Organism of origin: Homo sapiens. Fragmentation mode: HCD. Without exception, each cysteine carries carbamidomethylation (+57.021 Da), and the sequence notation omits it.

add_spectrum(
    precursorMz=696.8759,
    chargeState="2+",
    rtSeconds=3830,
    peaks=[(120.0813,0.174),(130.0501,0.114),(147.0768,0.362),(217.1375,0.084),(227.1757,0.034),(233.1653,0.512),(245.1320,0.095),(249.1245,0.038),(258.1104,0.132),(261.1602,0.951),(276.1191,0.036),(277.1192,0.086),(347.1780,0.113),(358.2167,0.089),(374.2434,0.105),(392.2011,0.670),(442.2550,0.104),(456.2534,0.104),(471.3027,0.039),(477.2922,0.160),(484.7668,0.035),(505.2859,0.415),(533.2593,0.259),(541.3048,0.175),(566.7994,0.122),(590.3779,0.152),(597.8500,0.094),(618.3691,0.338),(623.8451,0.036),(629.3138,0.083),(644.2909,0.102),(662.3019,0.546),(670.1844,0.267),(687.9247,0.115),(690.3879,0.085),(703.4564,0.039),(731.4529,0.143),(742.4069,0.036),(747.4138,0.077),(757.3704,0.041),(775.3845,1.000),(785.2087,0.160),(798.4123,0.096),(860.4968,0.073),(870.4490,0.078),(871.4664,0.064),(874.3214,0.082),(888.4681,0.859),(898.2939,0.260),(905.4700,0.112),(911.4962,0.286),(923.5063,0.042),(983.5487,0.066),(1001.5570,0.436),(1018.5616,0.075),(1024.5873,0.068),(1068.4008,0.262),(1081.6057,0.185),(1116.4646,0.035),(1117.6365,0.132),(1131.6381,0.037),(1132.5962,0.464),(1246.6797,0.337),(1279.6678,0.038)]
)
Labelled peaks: y(1) +Q 147.0768; y(2) +E 276.1191; y(4) +KE 533.2593; y(5) +E 662.3019; y(6) +L 775.3845; y(7) +L 888.4681; y(8) +L 1001.5570; y(9) +M 1132.5962; y(9)²⁺ 566.7994; y(10) +F 1279.6678; b(2) +LF 261.1602; b(3) +M 392.2011; b(4) +L 505.2859; b(5) +L 618.3691; b(6) +L 731.4529; b(7) +E 860.4968; b(9) +KE 1117.6365; b(10) +E 1246.6797; b(10)²⁺ 623.8451; y(1)-NH3 130.0501; y(2)-H2O 258.1104; y(5)-H2O 644.2909; y(6)-H2O 757.3704; y(8)-H2O 983.5487; a(2) 233.1653; a(4) 477.2922; a(5) 590.3779; a(6) 703.4564; internal-ML-CO 217.1375; internal-LL 227.1757; internal-ML 245.1320; internal-MLL 358.2167; internal-MLLL 471.3027; Imm-F 120.0813
Proposed peptides: {"LFMLLLEKEEQ": 0.99}
Mods: none; Precursor mass error: +0.1 ppm; Backbone bonds with an ion: 9 of 10; Protein match: DNA damage-binding protein 1 (DDB1, Q16531); Taxon: Homo sapiens; Order not fixed by the main ion series: K8-E9